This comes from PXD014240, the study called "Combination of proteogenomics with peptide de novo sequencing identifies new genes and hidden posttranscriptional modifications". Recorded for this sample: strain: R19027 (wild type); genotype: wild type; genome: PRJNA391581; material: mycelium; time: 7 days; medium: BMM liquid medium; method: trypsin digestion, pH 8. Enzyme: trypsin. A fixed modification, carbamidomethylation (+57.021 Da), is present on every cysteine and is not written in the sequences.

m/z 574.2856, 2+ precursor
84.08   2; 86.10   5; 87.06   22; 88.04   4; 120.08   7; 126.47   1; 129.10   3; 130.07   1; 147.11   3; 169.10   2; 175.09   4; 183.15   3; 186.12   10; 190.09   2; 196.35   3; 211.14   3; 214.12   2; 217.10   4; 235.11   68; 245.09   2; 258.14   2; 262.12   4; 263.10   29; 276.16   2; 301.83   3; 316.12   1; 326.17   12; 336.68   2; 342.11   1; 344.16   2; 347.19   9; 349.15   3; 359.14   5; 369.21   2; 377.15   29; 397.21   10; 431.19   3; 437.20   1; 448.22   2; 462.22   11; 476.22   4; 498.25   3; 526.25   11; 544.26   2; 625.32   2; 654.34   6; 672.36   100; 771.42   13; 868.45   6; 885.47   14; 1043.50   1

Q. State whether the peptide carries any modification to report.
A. No reportable modification.

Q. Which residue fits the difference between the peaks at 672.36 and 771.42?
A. Gap 99.06: valine (V), residue mass 99.07.

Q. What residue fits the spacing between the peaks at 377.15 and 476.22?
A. The interval measures 99.07 and matches valine (V), residue mass 99.07.

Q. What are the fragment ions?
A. 147.11 = y1 | 276.16 = y2 | 347.19 = y3 | 462.22 = y4 | 672.36 = y6 | 336.68 = y6(2+) | 771.42 = y7 | 885.47 = y8 | 263.10 = b2 | 377.15 = b3 | 476.22 = b4 | 129.10 = y1-H2O | 258.14 = y2-H2O | 654.34 = y6-H2O | 868.45 = y8-NH3 | 245.09 = b2-H2O | 359.14 = b3-H2O | 88.04 = a1 | 235.11 = a2 | 349.15 = a3 | 448.22 = a4 | 183.15 = int. PL-CO | 186.12 = int. NV-CO | 211.14 = int. PL | 214.12 = int. NV | 262.12 = int. FN | 316.12 = int. DAE | 326.17 = int. PLD | 397.21 = int. PLDA | 526.25 = int. PLDAE | 84.08 = imm. K-NH3 | 86.10 = imm. L/I | 87.06 = imm. N | 120.08 = imm. F

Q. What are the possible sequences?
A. DFNVPLDAEK (very strong)

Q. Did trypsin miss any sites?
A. Missed cleavages: none.

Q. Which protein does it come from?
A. Phosphoglycerate kinase (SMACR_03048, A0A8S8ZW14), residues 24 to 33.

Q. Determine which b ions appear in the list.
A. b2, b3 and b4.

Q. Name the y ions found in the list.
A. y1, y2, y3, y4, y6, y7 and y8.